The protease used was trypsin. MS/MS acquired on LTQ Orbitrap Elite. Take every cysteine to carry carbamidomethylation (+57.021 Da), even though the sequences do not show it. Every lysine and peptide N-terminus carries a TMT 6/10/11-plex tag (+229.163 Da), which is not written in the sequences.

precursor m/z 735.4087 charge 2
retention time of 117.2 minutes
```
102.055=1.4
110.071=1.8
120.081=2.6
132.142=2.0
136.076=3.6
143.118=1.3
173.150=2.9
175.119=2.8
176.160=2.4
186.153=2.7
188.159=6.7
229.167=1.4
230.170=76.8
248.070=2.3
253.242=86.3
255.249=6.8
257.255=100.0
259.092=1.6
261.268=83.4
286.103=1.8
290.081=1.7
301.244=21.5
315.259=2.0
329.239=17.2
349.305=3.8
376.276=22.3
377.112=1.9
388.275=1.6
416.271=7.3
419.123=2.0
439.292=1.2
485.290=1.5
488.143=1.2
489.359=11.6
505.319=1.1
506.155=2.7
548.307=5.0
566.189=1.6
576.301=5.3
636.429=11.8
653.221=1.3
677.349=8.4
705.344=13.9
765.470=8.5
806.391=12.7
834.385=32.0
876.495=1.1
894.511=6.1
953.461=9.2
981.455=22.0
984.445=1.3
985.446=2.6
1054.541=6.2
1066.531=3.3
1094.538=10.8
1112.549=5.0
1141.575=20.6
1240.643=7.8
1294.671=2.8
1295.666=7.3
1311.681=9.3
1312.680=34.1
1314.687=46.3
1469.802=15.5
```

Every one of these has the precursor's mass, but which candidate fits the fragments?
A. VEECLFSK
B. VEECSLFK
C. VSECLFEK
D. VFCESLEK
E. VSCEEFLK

E.

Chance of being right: 0.99
Matched peaks: 102.055 -> E immonium, 120.081 -> F immonium, 230.170 -> tag ion, 301.244 -> a1, 329.239 -> b1, 376.276 -> y1, 377.112 -> SCE internal, 388.275 -> a2, 416.271 -> b2, 419.123 -> CEE internal, 489.359 -> y2, 506.155 -> SCEE internal, 548.307 -> a3, 566.189 -> CEEF internal, 576.301 -> b3, 636.429 -> y3, 677.349 -> a4, 705.344 -> b4, 765.470 -> y4, 806.391 -> a5, 834.385 -> b5, 876.495 -> y5-H2O, 894.511 -> y5, 953.461 -> a6, 981.455 -> b6, 1054.541 -> y6, 1094.538 -> b7, 1141.575 -> y7, 1469.802 -> precursor